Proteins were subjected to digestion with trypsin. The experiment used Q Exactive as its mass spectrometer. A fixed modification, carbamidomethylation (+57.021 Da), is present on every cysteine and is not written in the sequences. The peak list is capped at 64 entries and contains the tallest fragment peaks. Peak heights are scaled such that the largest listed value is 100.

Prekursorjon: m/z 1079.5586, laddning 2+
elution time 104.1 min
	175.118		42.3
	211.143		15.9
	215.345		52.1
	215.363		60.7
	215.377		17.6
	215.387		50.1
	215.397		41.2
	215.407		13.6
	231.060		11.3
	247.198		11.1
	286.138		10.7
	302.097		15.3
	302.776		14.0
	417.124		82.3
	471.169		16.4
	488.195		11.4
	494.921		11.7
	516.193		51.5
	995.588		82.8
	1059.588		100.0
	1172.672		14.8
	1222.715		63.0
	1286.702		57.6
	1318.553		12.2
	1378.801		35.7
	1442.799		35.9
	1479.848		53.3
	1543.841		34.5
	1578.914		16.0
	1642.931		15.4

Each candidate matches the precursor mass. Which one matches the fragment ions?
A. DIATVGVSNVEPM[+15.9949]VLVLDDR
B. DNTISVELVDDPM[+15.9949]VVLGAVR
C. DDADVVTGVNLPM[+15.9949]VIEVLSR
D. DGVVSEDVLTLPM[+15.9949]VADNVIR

Choose C, DDADVVTGVNLPM[+15.9949]VIEVLSR. b and y ions matched in the spectrum: 1 for A, 2 for B, 11 for C and 1 for D.

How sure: 99%
Labelled peaks: {"y1": 175.118, "internal LP": 211.143, "b2": 231.060, "internal ADV": 286.138, "b3": 302.097, "b4": 417.124, "a5": 488.195, "b5": 516.193, "y9-CH4SO": 995.588, "y9": 1059.588, "y10": 1172.672, "y11-CH4SO": 1222.715, "y11": 1286.702, "y13-CH4SO": 1378.801, "y13": 1442.799, "y14-CH4SO": 1479.848, "y14": 1543.841, "y15-CH4SO": 1578.914, "y15": 1642.931}